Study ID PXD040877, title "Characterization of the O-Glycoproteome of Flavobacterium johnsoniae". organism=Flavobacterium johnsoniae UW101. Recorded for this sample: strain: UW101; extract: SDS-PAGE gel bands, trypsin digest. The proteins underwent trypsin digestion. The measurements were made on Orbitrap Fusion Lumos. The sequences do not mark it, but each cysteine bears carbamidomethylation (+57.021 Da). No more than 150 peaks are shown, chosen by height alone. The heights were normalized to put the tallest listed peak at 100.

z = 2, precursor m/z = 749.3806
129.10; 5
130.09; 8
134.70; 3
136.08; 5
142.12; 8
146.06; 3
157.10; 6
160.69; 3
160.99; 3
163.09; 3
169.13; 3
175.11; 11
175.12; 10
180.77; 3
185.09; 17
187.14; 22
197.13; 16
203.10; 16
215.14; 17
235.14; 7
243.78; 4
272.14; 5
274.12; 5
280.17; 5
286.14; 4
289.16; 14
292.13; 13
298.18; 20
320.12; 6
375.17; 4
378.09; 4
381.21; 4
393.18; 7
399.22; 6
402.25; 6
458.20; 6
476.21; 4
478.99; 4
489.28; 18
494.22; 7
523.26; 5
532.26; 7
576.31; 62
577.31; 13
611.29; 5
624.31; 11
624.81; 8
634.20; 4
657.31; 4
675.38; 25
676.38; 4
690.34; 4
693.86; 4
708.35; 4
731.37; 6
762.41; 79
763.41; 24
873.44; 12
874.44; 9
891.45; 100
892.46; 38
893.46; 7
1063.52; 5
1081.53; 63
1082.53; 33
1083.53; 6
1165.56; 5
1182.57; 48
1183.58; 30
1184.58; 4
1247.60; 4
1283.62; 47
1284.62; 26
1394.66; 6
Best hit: LTTTW(+3.99)ESVSSINR
Chance of being right: 0.90
Next best: -
Modified residues: oxidation to kynurenine on W5
Formula: C63H104N18O24
Calculated mass: 1496.7471 Da
Precursor error: -0.3 ppm
Matched intensity: 84%
Cleavages seen: 11 of 12
Protein: Proprotein convertase, P (Fjoh_0798, A5FLU4)
Protein positions: 505-517
Organism: Flavobacterium johnsoniae
Fragment annotation: 891.45: y(8), 762.41: y(7), 1081.53: y(9), 576.31: y(5), 1182.57: y(10), 1283.62: y(11), 892.46: y(8) isotope, 1082.53: y(9) isotope, 1183.58: y(10) isotope, 1284.62: y(11) isotope, 675.38: y(6), 763.41: y(7) isotope, 187.14: a(2), 298.18: b(3)-H2O, 489.28: y(4), 215.14: b(2), 185.09: int. TT-H2O, 197.13: b(2)-H2O, 203.10: int. TT, 289.16: y(2), 292.13: int. TW(+3.99), 577.31: y(5) isotope, 873.44: y(8)-H2O, 175.11: int. TT-CO, 175.12: y(1), 874.44: y(8)-H2O isotope, 532.26: y(9)-H2O²⁺, 893.46: y(8) 2nd isotope, 393.18: int. TTW(+3.99), 494.22: int. TTTW(+3.99), 1083.53: y(9) 2nd isotope, 399.22: b(4)-H2O, 402.25: y(3), 320.12: int. W(+3.99)E, 272.14: y(2)-NH3, 1165.56: y(10)-NH3, 1063.52: y(9)-H2O, 274.12: int. TW(+3.99)-H2O, 1184.58: y(10) 2nd isotope, 676.38: y(6) isotope, 375.17: int. TTW(+3.99)-H2O